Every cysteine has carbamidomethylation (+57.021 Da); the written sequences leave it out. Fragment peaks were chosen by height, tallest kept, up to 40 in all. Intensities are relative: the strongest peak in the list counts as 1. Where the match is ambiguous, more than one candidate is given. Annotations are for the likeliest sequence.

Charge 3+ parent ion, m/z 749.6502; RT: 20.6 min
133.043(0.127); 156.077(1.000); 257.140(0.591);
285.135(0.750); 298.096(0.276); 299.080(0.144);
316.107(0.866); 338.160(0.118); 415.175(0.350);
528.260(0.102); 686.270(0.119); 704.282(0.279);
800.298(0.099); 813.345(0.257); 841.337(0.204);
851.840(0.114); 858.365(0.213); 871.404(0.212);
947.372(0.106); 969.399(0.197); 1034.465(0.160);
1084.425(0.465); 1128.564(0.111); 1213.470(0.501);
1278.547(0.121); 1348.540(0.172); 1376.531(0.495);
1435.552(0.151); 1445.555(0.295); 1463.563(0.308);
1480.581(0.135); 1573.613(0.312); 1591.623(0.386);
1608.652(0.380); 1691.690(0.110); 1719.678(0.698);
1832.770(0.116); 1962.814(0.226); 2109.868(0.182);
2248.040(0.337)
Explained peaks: 156.077 is y1 +H | 316.107 is y2 +C | 415.175 is y3 +V | 528.260 is y4 +I | 871.404 is y7 +SQQ | 1034.465 is y8 +Y | 1278.547 is y10 +DE | 1962.814 is y16 | 2109.868 is y17 +F | 285.135 is b2 +HF | 704.282 is b6 | 841.337 is b7 +H | 969.399 is b8 +Q | 1084.425 is b9 +D | 1213.470 is b10 +E | 1376.531 is b11 +Y | 1463.563 is b12 +S | 1591.623 is b13 +Q | 1719.678 is b14 +Q | 1832.770 is b15 +I | 298.096 is y2-H2O | 338.160 is b3-H2O | 686.270 is b6-H2O | 1445.555 is b12-H2O | 1573.613 is b13-H2O | 257.140 is a2 | 813.345 is a7 | 1348.540 is a11 | 1691.690 is a14 | 133.043 is imm(C(cam))
Suggested sequence: HFATSCHQDEYSQQIVCH, 99%
Chemical formula: C94H135N29O32S2; Calculated mass: 2245.9269 Da; Matched intensity: 85%; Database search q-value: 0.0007; Precursor neutral mass: 2245.929 Da

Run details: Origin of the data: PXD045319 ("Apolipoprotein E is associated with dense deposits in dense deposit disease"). Origin (species): Homo sapiens. Sample details: material: laser-microdissected glomeruli (FFPE kidney biopsy). Enzyme: trypsin.